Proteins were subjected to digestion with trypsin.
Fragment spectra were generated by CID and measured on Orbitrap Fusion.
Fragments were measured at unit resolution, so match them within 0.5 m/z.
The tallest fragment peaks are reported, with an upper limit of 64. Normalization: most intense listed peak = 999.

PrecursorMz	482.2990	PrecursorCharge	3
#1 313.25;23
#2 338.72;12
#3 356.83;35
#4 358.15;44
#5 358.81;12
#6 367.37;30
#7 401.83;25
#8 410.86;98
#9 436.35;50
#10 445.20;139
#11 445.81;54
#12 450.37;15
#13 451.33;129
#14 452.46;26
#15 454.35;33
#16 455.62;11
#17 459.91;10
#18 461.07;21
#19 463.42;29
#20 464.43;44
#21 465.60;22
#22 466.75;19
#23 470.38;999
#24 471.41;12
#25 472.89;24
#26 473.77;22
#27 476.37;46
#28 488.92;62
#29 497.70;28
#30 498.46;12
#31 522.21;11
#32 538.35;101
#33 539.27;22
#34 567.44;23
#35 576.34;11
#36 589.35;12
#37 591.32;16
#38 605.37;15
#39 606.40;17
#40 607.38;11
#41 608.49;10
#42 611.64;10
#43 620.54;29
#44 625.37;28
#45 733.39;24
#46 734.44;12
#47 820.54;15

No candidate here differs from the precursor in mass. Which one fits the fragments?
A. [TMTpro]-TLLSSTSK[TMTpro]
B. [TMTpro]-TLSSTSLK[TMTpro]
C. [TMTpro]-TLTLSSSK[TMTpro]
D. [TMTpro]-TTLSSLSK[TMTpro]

C, i.e. [TMTpro]-TLTLSSSK[TMTpro].

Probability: 0.99
Fragment matches:
mz,ion
313.25,y3++
356.83,y4++
367.37,b4++
410.86,b5++
445.20,b6-H2O++
451.33,y1+
452.46,y1+ 13C
454.35,b6++
538.35,y2+
539.27,y2+ 13C
620.54,b3+
625.37,y3+
733.39,b4+
734.44,b4+ 13C
820.54,b5+